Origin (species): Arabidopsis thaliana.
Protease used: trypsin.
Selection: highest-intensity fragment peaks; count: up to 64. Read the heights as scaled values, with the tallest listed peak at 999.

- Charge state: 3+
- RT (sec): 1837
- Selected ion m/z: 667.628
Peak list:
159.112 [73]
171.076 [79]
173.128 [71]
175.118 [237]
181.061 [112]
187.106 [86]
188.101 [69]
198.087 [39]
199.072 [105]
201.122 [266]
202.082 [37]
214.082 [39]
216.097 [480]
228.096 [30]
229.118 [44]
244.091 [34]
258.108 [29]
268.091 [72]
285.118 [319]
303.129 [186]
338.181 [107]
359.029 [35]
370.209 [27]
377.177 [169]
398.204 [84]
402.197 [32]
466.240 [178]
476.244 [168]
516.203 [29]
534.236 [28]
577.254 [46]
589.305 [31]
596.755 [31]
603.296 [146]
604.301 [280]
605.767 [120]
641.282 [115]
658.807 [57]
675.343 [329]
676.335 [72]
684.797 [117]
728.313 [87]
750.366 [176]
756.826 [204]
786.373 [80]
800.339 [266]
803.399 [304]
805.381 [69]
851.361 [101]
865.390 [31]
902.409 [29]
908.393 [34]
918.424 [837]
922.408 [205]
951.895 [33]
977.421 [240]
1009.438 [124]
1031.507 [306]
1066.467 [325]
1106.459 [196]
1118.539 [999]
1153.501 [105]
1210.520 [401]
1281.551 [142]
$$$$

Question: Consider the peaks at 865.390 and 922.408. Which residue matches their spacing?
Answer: They sit 57.018 apart, and that matches glycine (G) (residue mass 57.021).

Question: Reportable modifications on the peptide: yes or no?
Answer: No, none.

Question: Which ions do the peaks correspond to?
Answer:
175.118,y1+ +R
338.181,y2+ +Y
466.240,y3+ +Q
603.296,y4+ +H
750.366,y5+ +F
865.390,y6+ +D
922.408,y7+ +G
1009.438,y8+ +S
1066.467,y9+ +G
1153.501,y10+ +S
577.254,y10++
1210.520,y11+ +G
605.767,y11++
1281.551,y12+ +A
641.282,y12++
684.797,y13++ +S
728.313,y14++ +S
756.826,y15++ +G
800.339,y16++ +S
187.106,b2+ +VS
402.197,b4+ +NT
596.755,y11-H2O++
159.112,a2+
198.087,internal SAG-H2O
202.082,internal GSG
216.097,internal SAG
285.118,internal SNT-H2O
303.129,internal SNT

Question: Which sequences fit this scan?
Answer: VSNTSGSSAGSGSGDFHQYR, 99%

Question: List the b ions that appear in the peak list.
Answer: b2 and b4.